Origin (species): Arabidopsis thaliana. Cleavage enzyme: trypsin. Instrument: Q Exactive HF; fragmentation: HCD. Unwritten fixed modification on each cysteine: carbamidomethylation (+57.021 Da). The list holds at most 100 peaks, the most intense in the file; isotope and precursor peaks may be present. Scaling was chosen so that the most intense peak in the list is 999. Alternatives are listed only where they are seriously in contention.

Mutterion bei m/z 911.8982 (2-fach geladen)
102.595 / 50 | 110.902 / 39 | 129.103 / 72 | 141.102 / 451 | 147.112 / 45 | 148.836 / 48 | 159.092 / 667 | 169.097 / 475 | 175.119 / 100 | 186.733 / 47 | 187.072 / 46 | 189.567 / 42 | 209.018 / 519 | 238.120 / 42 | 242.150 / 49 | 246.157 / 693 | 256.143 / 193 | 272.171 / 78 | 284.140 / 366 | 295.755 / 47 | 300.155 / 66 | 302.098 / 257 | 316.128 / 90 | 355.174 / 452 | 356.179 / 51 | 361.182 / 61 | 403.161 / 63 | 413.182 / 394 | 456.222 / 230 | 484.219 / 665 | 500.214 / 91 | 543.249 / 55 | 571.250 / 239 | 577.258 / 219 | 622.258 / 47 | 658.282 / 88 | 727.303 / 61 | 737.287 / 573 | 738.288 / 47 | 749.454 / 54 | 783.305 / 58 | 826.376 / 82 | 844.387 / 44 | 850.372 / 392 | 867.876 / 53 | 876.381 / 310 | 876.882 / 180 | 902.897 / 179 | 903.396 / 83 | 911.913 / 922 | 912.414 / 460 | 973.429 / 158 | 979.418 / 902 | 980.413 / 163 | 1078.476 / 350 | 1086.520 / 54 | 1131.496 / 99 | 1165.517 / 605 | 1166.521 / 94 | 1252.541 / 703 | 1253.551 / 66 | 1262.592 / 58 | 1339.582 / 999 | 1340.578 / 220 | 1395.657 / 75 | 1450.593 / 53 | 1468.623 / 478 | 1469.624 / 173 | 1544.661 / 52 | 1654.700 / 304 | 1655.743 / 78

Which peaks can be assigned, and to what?
- 175.119: y1 +R
- 246.157: y2 +A
- 361.182: y3 +D
- 577.258: y5 +SE
- 737.287: y6 +C
- 850.372: y7 +I
- 979.418: y8 +E
- 1078.476: y9 +V
- 1165.517: y10 +S
- 1252.541: y11 +S
- 1339.582: y12 +S
- 1468.623: y13 +E
- 1654.700: y14 +W
- 876.381: y15++ +P
- 169.097: b2 +AP
- 355.174: b3 +W
- 484.219: b4 +E
- 571.250: b5 +S
- 658.282: b6 +S
- 844.387: b8 +SV
- 973.429: b9 +E
- 1086.520: b10 +I
- 867.876: y15-NH3++
- 727.303: b7-H2O
- 826.376: b8-H2O
- 141.102: a2
- 456.222: a4
- 902.897: precursor-H2O++
- 187.072: internal-DA
- 256.143: internal-PW-CO
- 284.140: internal-PW
- 316.128: internal-WE
- 403.161: internal-WES
- 413.182: internal-PWE
- 500.214: internal-PWES
- 159.092: imm(W)
- 356.179: b3 13C
- 738.288: y6 13C
- 876.882: y15++ 13C
- 903.396: precursor-H2O++ 13C
- 980.413: y8 13C
- 1166.521: y10 13C
- 1253.551: y11 13C
- 1340.578: y12 13C
- 1469.624: y13 13C

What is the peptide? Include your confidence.
APWESSSVEICSEDAR
Posterior probability: 99%

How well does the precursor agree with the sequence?
The mass error is -1.1 ppm, as the calculated m/z is 911.8992.

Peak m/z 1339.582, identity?
The peak at m/z 1339.582 is y12: the last 12 residues (SSSVEICSEDAR), charge 1+.

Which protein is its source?
Uncharacterized protein (C24_LOCUS10670, A0A5S9X6U9), residues 306 to 321 (not unique: other genes encoding it, 2).